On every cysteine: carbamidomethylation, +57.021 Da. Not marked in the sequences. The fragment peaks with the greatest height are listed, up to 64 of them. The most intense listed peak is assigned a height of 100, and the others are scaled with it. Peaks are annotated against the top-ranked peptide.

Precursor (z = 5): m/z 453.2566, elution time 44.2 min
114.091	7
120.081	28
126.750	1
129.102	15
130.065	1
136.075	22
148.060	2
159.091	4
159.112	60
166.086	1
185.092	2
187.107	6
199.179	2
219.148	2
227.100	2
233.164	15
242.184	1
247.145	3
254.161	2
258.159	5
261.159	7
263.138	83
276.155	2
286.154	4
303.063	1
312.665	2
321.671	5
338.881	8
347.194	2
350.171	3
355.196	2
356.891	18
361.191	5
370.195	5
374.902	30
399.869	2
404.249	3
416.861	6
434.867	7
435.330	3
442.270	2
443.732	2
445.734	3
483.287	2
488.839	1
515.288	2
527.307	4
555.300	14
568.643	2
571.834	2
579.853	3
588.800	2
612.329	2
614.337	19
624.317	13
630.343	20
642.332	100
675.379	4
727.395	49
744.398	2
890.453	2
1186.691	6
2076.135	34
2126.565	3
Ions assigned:
y1	148.060
y2	276.155
y3	404.249
y5	630.343
y6	727.395
y7	890.453
y7²⁺	445.734
y17	2076.135
b2	187.107
y5-H2O	612.329
y6-H2O²⁺	355.196
a2	159.112
int PEKK	483.287
immonium F	120.081
immonium Y	136.075
immonium W	159.091
Candidates:
1. SVFLIKGDKVWVYPPEKKE [strong, 90%]
Modified residues: none; Intensity explained: 36%; Backbone bonds with an ion: 7 of 18; Protein match: Hemopexin (HPX, P02790); Observed mass: 2261.247 Da; Residues whose order the peaks leave open: S1-V2, F3-V12, P15-E16

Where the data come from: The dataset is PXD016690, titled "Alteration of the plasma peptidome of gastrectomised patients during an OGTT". Taxon: Homo sapiens. Sample details: material: blood plasma; extract: acetonitrile precipitation and HLB solid-phase extraction (peptides). The experiment did not involve protease digestion of the sample. Recorded on Q Exactive.